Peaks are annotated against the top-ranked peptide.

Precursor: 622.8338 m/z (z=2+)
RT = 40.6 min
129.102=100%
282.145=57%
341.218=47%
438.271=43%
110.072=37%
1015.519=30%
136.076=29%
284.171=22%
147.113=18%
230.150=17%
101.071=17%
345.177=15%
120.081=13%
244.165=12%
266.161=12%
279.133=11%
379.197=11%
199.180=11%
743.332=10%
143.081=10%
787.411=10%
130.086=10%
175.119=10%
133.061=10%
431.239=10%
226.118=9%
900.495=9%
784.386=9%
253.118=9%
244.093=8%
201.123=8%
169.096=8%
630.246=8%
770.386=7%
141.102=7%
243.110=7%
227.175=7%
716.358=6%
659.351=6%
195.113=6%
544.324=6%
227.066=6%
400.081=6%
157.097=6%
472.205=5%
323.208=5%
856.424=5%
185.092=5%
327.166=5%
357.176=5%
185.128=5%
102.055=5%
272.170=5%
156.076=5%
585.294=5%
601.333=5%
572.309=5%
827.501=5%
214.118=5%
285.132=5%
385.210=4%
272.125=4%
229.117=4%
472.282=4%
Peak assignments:
147.113	y1
284.171	y2
431.239	y3
544.324	y4
659.351	y5
787.411	y6
900.495	y7
1015.519	y8
572.309	y9^2
230.150	b2
345.177	b3
129.102	y1-H2O
130.086	y1-NH3
266.161	y2-H2O
770.386	y6-NH3
327.166	b3-H2O
357.176	int. DIQ
472.205	int. DIQD
101.071	Q immonium
110.072	H immonium
120.081	F immonium
ID: TKDIQDLFHK
Confidence in the match: 99%
Monoisotopic mass: 1243.6561 Da
Precursor error: -2.4 ppm
Bond coverage: 9 of 9
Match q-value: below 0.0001
Protein's organism: Drosophila melanogaster
Precursor neutral mass: 1243.653 Da

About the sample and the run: The sample is from Drosophila melanogaster. The sample was digested using trypsin. The spectra come from Q Exactive, and fragmentation was by HCD.